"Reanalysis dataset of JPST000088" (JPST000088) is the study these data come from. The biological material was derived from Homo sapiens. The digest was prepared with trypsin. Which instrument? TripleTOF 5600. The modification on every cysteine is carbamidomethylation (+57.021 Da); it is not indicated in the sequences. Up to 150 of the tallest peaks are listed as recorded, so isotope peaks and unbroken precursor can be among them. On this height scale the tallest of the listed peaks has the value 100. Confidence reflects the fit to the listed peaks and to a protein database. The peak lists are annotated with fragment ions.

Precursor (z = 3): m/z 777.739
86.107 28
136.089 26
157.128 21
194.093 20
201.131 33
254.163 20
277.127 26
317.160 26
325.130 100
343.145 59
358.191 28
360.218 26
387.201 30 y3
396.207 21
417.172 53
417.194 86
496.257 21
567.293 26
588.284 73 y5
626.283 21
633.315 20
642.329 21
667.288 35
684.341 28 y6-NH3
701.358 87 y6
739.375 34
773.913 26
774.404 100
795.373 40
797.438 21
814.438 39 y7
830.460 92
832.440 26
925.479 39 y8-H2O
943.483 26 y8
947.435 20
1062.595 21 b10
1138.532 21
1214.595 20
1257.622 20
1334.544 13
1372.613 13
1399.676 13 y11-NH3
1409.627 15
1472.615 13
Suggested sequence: LGLALNFSVFYYEILNSPDR
Chance of being right: 0.90
Other contenders: n/a
Modified residues: none
Explained intensity: 23%
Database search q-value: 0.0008
Source protein: 14-3-3 protein epsilon (YWHAE, P62258)
Residues: 171-190
Measured neutral mass: 2330.195 Da